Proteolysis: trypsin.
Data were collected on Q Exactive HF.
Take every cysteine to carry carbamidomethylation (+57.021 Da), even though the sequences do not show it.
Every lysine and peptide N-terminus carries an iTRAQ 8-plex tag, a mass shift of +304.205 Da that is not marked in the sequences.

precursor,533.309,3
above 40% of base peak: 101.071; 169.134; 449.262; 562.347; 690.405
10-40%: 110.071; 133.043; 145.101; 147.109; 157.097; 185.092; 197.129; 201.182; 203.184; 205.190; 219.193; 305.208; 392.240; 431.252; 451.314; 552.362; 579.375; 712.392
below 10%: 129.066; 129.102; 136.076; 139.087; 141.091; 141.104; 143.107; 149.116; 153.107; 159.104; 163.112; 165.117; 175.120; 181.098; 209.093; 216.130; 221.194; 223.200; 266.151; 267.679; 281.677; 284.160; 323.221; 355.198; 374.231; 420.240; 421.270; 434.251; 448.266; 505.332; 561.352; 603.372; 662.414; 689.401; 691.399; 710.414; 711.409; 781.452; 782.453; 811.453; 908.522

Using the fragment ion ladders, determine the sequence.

Converting the precursor at m/z 533.309 (3+) to neutral mass gives 1596.905 Da.

y ladder (C-terminus first), start = water + proton (19.018):
y1 451.314: +432.296 = K(+304.21)
y2 552.362: +101.048 = T
y3 712.392: +160.030 = C(+57.02)
y4 811.453: +99.061 = V
y5 908.522: +97.069 = P
Spacing between the final y ion and MH+: 689.39 = a stretch that the mass alone does not identify

Take a proton (1.007) as the start and read the b series from the N-terminus:
b1 392.240: +391.233 = S with the terminal +304.21
b2 449.262: +57.022 = G
b3 562.347: +113.085 = L/I
b4 690.405: +128.058 = Q

With a calculated mass of 1596.912 Da, SGIQPVCTK is the matched peptide. These steps cannot tell L from I.

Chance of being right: 0.99
Fragment matches:
b2: 449.26
b3: 562.35
b4: 690.41
Q immonium: 101.07
y1: 451.31
y3: 712.39
y2: 552.36
b1: 392.24
C(cam) immonium: 133.04
b2-H2O: 431.25
whole tag: 305.21
a4: 662.41
y5: 908.52
y2-H2O++: 267.68
y4: 811.45
a2: 421.27